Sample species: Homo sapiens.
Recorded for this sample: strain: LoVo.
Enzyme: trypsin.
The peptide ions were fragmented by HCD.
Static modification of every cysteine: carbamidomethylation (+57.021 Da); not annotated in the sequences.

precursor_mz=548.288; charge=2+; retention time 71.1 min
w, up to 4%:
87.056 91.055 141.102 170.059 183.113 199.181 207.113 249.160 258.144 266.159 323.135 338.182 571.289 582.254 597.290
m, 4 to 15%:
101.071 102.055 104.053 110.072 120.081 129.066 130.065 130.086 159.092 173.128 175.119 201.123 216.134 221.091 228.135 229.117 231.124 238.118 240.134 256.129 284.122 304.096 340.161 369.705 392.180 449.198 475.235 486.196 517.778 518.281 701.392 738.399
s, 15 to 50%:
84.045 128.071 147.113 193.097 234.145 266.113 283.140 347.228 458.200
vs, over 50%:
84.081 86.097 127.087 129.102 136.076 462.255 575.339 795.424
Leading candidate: (+43.01)-EKGYIDLSK (prob. 95%)
Modified residues: carbamylation on the N-terminus
Molecular formula: C48H78N12O17
Theoretical neutral mass: 1094.5608 Da
Source protein: Eukaryotic translation initiation factor 2 subunit 1 (EIF2S1, P05198)
Precursor neutral mass: 1094.561 Da
Order not shown by the fragments: E1-K2
Peak annotations:
147.11  y1
234.15  y2
347.23  y3
462.26  y4
575.34  y5
738.40  y6
369.71  y6++
795.42  y7
475.24  b8++
129.10  y1-H2O
130.09  y1-NH3
216.13  y2-H2O
283.14  b2-H2O
284.12  b2-NH3
340.16  b3-H2O
173.13  int(LS-CO)
183.11  int(LS-H2O)
193.10  int(GY-CO)
201.12  int(LS)
221.09  int(GY)
229.12  int(ID)
392.18  int(YID)
84.05  imm. E-H2O
84.08  imm. K-NH3
86.10  imm. L/I
102.06  imm. E
136.08  imm. Y